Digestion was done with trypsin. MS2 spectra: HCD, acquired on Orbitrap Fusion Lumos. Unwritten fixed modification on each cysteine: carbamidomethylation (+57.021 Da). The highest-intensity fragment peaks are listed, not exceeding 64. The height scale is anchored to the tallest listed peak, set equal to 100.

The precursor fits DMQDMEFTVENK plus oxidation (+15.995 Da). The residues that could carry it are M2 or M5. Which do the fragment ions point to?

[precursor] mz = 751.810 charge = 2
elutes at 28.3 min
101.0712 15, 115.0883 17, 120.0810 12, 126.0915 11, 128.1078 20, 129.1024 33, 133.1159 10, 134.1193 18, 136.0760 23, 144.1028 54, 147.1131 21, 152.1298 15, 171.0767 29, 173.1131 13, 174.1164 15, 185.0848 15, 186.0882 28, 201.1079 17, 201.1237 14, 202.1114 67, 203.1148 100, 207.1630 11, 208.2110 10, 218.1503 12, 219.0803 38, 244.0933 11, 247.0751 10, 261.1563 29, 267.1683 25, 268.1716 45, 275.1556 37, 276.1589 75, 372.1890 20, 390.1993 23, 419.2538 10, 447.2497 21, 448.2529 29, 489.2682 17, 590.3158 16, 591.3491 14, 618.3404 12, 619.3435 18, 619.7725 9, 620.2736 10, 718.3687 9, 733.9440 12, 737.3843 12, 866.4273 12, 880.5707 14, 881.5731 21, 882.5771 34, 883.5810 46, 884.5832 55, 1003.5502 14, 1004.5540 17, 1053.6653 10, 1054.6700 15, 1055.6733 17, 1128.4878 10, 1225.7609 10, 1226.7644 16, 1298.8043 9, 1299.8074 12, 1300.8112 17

b2 at 247.0751 and y9 at 1128.4878: consistent with M5, not with M2. The location is M5: DMQDM[+15.9949]EFTVENK.

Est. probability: 99%
Identified fragments: imm(Q) 101.0712, imm(F) 120.0810, y1-18 129.1024, y1 147.1131, a2 219.0803, b2 247.0751, y2 261.1563, y3-18 372.1890, y3 390.1993, y4 489.2682, y5 590.3158, y10-18^2+ 619.7725, y10-18^2+ iso1 620.2736, y6 737.3843, y7 866.4273, y9 1128.4878